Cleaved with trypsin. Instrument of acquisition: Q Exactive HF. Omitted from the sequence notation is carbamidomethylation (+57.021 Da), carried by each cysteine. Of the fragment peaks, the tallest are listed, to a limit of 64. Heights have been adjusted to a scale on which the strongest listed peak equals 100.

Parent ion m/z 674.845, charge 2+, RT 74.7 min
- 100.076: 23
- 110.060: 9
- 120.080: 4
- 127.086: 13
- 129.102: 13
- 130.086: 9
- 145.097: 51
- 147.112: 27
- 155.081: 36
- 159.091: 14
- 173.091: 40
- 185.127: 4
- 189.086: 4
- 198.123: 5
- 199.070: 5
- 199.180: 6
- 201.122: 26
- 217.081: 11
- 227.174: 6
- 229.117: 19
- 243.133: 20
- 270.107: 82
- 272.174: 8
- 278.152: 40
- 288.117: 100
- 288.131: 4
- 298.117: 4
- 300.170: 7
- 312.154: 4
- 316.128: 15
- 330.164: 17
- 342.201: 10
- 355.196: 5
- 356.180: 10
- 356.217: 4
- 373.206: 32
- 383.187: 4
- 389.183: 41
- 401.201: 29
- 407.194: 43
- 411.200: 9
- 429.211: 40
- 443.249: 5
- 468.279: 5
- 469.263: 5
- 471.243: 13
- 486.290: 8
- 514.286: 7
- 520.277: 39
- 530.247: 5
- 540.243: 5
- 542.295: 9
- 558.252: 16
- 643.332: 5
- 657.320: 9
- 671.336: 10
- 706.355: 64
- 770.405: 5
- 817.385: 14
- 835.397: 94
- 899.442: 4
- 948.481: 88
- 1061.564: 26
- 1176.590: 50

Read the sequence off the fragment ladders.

The precursor ion (m/z 674.845, charge 2+) has a neutral mass of 1347.675 Da.

y series, C-terminal residue first, counted from water plus a proton (19.018):
y1 147.112: +128.094 = K
y2 278.152: +131.040 = M
y3 407.194: +129.042 = E
y4 520.277: +113.083 = L/I
y5 706.355: +186.078 = W
y6 835.397: +129.042 = E
y7 948.481: +113.084 = L/I
y8 1061.564: +113.083 = L/I
y9 1176.590: +115.026 = D
From the end of the y ladder to the whole peptide (MH+): 172.09 = a gap that fits A + T (order open)

From a start of one proton (1.007), the b ions read from the N-terminal end:
b2 173.091: +172.084 = a gap that fits A + T (order open)
b3 288.117: +115.026 = D
b4 401.201: +113.084 = L/I
b5 514.286: +113.085 = L/I
b6 643.332: +129.046 = E

So far the sequence reads <gap 172.084>DLLEWLEMK, with masses in place of the unread parts. L is written for L/I.

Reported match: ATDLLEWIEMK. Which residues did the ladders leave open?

AT accounts for the 172.084 gap (calc. 172.085).
Whole peptide: calculated 1347.674 Da, measured 1347.675.

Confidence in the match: 99%
Identified fragments: 288.12 b3, 835.40 y6, 948.48 y7, 270.11 b3-H2O, 706.36 y5, 145.10 a2, 1176.59 y9, 407.19 y3, 389.18 y3-H2O, 278.15 y2, 173.09 b2, 429.21 int(LEW), 520.28 y4, 155.08 b2-H2O, 373.21 a4, 401.20 b4, 147.11 y1, 1061.56 y8, 201.12 int(DL-CO), 243.13 int(LE), 229.12 int(DL), 330.16 int(TDL), 558.25 int(EWIE), 316.13 int(EW), 817.39 y6-H2O, 159.09 imm(W), 471.24 int(DLLE), 129.10 y1-H2O, 217.08 int(TD), 342.20 int(DLL), 542.30 int(LLEW), 411.20 int(LEW-H2O), 130.09 y1-NH3, 272.17 int(WI-CO), 486.29 a5, 300.17 int(WI), 514.29 b5, 227.17 int(LL), 199.18 int(LL-CO), 199.07 int(TD-H2O), 643.33 b6, 443.25 int(TDLL), 189.09 int(TD-CO), 312.15 int(TDL-H2O), 383.19 b4-H2O, 356.22 int(LLE), 288.13 int(EW-CO), 298.12 int(EW-H2O)